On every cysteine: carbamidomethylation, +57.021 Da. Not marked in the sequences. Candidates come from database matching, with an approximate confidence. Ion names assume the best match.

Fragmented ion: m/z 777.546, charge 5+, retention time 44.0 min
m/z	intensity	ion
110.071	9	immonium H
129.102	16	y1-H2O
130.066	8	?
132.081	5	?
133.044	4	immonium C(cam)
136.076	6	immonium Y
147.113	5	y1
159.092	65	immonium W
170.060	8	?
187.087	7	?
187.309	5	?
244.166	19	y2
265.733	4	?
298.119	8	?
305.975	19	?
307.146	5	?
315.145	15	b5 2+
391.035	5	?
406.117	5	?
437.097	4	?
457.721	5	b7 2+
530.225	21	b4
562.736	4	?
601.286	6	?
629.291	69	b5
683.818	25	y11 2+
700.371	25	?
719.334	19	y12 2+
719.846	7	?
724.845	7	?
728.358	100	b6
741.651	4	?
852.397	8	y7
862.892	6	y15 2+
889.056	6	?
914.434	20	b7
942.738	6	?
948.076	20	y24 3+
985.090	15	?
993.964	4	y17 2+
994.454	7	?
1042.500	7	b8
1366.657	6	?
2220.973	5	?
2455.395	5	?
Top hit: RDEEVVWQCQNCGHVYVGTEAPEKCPVCDHPK
Probability: 0.90
Other candidates: none
Mods: only the fixed ones | Molecular formula: C163H247N49O54S4 | Explained intensity: 70% | Cleavages seen: 12 of 31 | Measured neutral mass: 3882.694 Da | Order taken from the database: R1-E4, C9-V15, Y16-V17, G18-E20, P22-C25, P26-H30

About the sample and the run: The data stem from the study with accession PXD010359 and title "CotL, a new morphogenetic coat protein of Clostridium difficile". Organism(s): Clostridioides difficile 630. Digestion of the proteins employed trypsin. Spectra were recorded on Q Exactive HF using HCD fragmentation.